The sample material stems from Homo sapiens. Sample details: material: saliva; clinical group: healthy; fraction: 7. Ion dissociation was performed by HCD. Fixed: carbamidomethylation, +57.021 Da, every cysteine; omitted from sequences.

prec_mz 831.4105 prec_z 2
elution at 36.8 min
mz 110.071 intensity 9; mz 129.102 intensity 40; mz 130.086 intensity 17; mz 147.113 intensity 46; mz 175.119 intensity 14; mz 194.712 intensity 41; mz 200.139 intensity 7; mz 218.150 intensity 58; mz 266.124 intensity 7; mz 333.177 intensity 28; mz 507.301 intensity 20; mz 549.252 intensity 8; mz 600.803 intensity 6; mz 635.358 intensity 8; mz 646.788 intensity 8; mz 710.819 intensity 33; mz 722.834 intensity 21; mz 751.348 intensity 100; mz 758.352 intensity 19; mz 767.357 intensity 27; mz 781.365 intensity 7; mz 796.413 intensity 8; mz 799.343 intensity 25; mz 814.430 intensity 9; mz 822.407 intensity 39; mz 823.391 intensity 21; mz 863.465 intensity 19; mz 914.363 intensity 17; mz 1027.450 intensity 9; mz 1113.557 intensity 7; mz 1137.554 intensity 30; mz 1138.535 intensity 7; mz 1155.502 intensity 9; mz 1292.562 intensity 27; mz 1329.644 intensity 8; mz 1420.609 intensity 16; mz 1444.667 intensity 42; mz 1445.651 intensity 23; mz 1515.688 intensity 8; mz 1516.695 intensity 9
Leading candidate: KLGAHQLDSYSEDAK (secure)
Modified residues: none; Formula: C71H112N20O26; Precursor mass error: +0.5 ppm; Intensity explained: 70%; Cleavages seen: 12 of 14; From protein: Prostasin (PRSS8, Q16651); Location: 99-113; Protein's organism: Homo sapiens; Order not fixed by the main ion series: G3-A4, S9-Y10
Explained peaks: y1 147.113, y2 218.150, y3 333.177, y5 549.252, y7 799.343, y8 914.363, y9 1027.450, y10 1155.502, y11 1292.562, y11^2 646.788, y13 1420.609, y13^2 710.819, y14^2 767.357, b5 507.301, b6 635.358, b8 863.465, b10 1113.557, b11^2 600.803, b12 1329.644, b13 1444.667, b13^2 722.834, b14 1515.688, b14^2 758.352, y1-18 129.102, y1-17 130.086, y2-18 200.139, y14-17 1516.695, p-18^2 822.407, int. HQ 266.124, imm. H 110.071